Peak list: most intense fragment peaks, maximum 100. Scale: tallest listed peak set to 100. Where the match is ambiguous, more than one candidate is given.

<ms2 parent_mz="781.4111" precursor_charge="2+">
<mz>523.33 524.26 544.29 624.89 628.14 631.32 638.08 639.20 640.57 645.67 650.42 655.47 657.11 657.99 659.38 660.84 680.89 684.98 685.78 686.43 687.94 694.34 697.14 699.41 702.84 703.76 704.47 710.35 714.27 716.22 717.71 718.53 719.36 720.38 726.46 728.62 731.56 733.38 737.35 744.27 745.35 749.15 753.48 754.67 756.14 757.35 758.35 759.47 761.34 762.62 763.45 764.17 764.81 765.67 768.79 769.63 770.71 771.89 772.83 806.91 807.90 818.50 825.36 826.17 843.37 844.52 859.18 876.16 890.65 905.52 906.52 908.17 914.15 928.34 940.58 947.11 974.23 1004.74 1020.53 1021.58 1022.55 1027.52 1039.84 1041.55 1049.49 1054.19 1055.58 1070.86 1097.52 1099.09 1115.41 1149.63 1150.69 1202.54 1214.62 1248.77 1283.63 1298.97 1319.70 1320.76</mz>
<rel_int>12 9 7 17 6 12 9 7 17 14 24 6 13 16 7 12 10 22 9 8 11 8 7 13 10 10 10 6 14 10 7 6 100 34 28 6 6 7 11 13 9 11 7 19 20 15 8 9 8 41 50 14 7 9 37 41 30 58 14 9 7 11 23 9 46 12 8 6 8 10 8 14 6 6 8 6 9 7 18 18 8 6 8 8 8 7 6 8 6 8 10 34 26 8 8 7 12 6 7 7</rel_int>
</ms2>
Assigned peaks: 523.33 [y(4)+], 719.36 [y(6)+ +PV], 818.50 [y(7)+ +V], 905.52 [y(8)+ +S], 1020.53 [y(9)+ +D], 1149.63 [y(10)+ +E], 1248.77 [y(11)+ +V], 624.89 [y(11)++], 1319.70 [y(12)+ +A], 657.11 [b(6)+], 744.27 [b(7)+ +S], 843.37 [b(8)+ +V], 940.58 [b(9)+ +P], 1202.54 [b(11)+ +VY], 825.36 [b(8)-H2O+], 1021.58 [b(10)-H2O+], 1283.63 [b(12)-H2O+], 720.38 [y(6)+ M+1], 826.17 [b(8)-H2O+ M+1], 844.52 [b(8)+ M+1], 1022.55 [b(10)-H2O+ M+1], 1150.69 [y(10)+ M+1]
Top hit: ELAVEDSVPVYVNK
Confidence: confident
Calculated mass: 1560.8035 Da; Cleavages seen: 10 of 13; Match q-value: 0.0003; Protein: Metallo-beta-lactamase domain-containing protein (KP509_11G045900, A0A8T2TU62); Residues: 225-238; Observed mass: 1560.808 Da

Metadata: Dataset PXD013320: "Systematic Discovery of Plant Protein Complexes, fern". Taxon: Ceratopteris richardii. Proteolysis: trypsin. Instrument | Orbitrap Fusion. Low-resolution MS/MS; allow 0.5 m/z on fragment masses.